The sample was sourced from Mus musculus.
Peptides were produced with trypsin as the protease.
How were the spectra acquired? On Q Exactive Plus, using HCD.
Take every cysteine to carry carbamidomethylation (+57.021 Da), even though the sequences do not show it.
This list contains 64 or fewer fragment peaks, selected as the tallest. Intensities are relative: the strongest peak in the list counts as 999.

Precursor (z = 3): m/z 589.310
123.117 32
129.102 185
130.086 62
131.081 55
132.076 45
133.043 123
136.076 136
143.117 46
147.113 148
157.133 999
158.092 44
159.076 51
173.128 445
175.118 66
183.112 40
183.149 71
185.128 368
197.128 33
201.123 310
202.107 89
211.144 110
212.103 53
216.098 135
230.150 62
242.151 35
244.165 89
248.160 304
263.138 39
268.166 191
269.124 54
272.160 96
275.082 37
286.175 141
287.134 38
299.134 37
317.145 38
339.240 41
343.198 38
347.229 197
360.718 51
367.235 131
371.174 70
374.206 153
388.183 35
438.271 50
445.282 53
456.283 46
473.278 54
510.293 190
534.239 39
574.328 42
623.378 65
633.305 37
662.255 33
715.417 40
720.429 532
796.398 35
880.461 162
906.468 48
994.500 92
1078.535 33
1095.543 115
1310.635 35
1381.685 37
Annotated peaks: 147.11 y1 +K, 248.16 y2 +T, 347.23 y3 +V, 510.29 y4 +Y, 623.38 y5 +L, 720.43 y6 +P, 360.72 y6²⁺, 880.46 y7 +C, 994.50 y8 +N, 1095.54 y9 +T, 1310.64 y11 +SQ, 1381.69 y12 +A, 185.13 b2 +AI, 286.18 b3 +T, 456.28 b5 +VA, 129.10 y1-H2O, 130.09 y1-NH3, 230.15 y2-H2O, 1078.54 y9-NH3, 268.17 b3-H2O, 367.24 b4-H2O, 438.27 b5-H2O, 157.13 a2, 131.08 int AS-CO, 159.08 int AS, 173.13 int TV-CO, 183.11 int TV-H2O, 183.15 int PL-CO, 201.12 int TV, 211.14 int PL, 216.10 int SQ, 263.14 int YV, 269.12 int ASQ-H2O, 272.16 int TVA, 275.08 int NC, 287.13 int ASQ, 299.13 int SQT-H2O, 317.15 int SQT, 371.17 int CPL, 374.21 int PLY, 388.18 int ASQT, 473.28 int PLYV, 534.24 int CPLY, 133.04 immonium C(cam), 136.08 immonium Y
Suggested sequence: AITVASQTNCPLYVTK
Match probability: 99%
Formula: C77H128N20O25S | Theoretical neutral mass: 1764.9080 Da | Share of listed intensity explained: 88% | Cleavages seen: 13 of 15 | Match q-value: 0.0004 | From protein: Dihydropyrimidinase-related protein 3 (Dpysl3, Q62188) | Position in protein: 239-254 | Protein's organism: Mus musculus | Observed mass: 1764.908 Da